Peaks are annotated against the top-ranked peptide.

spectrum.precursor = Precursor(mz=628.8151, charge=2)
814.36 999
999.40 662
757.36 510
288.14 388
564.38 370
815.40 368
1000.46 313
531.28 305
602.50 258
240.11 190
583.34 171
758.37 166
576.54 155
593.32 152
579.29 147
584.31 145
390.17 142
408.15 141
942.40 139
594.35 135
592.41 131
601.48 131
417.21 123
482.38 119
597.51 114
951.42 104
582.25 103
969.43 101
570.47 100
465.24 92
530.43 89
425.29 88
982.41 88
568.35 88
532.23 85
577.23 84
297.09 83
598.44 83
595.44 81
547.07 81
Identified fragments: 288.14 -> y2, 417.21 -> y3, 531.28 -> y4, 757.36 -> y6, 814.36 -> y7, 942.40 -> y8, 999.40 -> y9, 564.38 -> y10++, 969.43 -> b9, 982.41 -> y9-NH3, 240.11 -> b2-H2O, 297.09 -> b3-H2O, 579.29 -> b6-H2O, 951.42 -> b9-H2O, 532.23 -> y4 isotope, 758.37 -> y6 isotope, 815.40 -> y7 isotope, 1000.46 -> y9 isotope
Putative peptide: EKGQGPENEIR [very strong]
Formula: C51H85N17O20; Calculated mass: 1255.6157 Da; Precursor error: -0.0 ppm; Bond coverage: 8 of 10; Observed mass: 1255.616 Da; Order taken from the database: P6-E7, I10-R11

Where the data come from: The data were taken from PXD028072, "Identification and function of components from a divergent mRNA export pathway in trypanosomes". organism=Trypanosoma cruzi Dm28c. Sample details: strain: Dm28c; genotype: wild type. Digestion of the proteins employed trypsin. The spectra were recorded on LTQ Orbitrap XL ETD. Expect fragment mass errors of up to 0.5 m/z.